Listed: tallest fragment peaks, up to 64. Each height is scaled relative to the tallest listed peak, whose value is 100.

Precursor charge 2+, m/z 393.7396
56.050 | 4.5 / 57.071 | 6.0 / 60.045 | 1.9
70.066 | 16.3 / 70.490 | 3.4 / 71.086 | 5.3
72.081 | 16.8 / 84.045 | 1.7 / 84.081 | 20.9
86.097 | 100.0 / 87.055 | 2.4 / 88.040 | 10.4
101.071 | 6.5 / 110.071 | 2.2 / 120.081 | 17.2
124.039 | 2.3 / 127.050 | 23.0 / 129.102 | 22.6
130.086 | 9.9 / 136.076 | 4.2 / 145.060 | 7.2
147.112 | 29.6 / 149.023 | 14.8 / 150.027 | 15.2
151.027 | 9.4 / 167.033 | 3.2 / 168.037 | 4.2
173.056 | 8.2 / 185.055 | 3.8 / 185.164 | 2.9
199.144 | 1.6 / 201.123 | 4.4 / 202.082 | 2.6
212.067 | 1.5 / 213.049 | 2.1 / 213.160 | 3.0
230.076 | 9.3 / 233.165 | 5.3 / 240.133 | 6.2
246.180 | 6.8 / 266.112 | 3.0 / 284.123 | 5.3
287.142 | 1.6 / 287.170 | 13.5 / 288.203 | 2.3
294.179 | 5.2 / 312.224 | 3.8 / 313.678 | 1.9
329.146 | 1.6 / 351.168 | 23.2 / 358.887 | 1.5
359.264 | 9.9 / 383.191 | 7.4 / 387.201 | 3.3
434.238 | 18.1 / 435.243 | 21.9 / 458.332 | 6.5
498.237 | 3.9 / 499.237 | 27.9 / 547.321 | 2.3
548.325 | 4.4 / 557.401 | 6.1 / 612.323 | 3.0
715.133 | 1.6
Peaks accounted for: y1 +K (147.112) | y2 +V (246.180) | y3 +L (359.264) | y4 +V (458.332) | y5 +V (557.401) | b2 +DN (230.076) | b3 +V (329.146) | y1-H2O (129.102) | y1-NH3 (130.086) | b2-H2O (212.067) | b2-NH3 (213.049) | a1 (88.040) | a2 (202.082) | int. VVL (312.224) | immonium V (72.081) | immonium K-NH3 (84.081) | immonium L/I (86.097) | immonium N (87.055)
Putative peptide: DNVVLVK (very strong, 99%)
Molecular formula: C35H63N9O11; Share of listed intensity explained: 44%; Bonds covered: 5 of 6; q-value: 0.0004; Protein's organism: Flavobacterium johnsoniae; Order not shown by the fragments: D1-N2

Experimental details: organism=Flavobacterium johnsoniae. Experimental condition: strain: CJ1827 (streptomycin-resistant derivative of ATCC 17061); material: cell lysate; medium: Casitone Yeast Extract (CYE); extract: anti-GFP co-immunoprecipitation after DSSO cross-linking. Proteolysis was carried out with trypsin. Measured on Q Exactive Plus. Charge deconvolution was applied to those fragments whose charge was readable.